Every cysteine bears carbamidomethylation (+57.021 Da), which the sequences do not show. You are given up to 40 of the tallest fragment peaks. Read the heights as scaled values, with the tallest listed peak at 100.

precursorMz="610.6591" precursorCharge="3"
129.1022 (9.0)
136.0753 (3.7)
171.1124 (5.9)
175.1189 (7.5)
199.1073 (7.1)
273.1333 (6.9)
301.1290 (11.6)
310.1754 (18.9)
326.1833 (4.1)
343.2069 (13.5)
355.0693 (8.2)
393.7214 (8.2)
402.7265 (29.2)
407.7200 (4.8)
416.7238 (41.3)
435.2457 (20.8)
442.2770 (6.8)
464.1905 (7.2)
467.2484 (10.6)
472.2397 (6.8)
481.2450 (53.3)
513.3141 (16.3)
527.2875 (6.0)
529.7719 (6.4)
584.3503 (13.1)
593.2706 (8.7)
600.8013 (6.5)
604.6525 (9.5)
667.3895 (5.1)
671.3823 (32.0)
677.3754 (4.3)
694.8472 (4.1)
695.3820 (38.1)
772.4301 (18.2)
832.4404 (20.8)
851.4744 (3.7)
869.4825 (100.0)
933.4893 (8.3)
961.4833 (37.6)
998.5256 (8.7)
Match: EAVRAPAHEPTSAAVPAR (almost certain)
Elemental formula: C78H128N26O25; Monoisotopic mass: 1828.9544 Da; Error: +0.6 ppm; Share of listed intensity explained: 80%; Protein match: MICOS complex subunit MIC19 (100116843, A0A7M7LUA7); Location: 52-69; Protein's organism: Nasonia vitripennis; Observed mass: 1828.955 Da; Order not shown by the fragments: E1-A5, P6-A7, P16-A17
Marked peaks:
  171.1124 int. AV
  175.1189 y1
  199.1073 int. PT
  326.1833 y3-17
  343.2069 y3
  407.7200 b8-18^2+
  416.7238 b8^2+
  435.2457 y9^2+
  442.2770 y4
  472.2397 b9-18^2+
  481.2450 b9^2+
  513.3141 y5
  527.2875 b5
  529.7719 b10^2+
  584.3503 y6
  604.6525 precursor-18^3+
  667.3895 a7
  671.3823 y7
  677.3754 b7-18
  694.8472 b14^2+
  695.3820 b7
  772.4301 y8
  832.4404 b8
  851.4744 y9-18
  869.4825 y9
  933.4893 a9
  961.4833 b9
  998.5256 y10

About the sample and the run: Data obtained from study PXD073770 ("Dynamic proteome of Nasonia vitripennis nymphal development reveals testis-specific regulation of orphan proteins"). Taxonomy: Nasonia vitripennis. Digestion of the proteins employed trypsin. The data come from Q Exactive HF.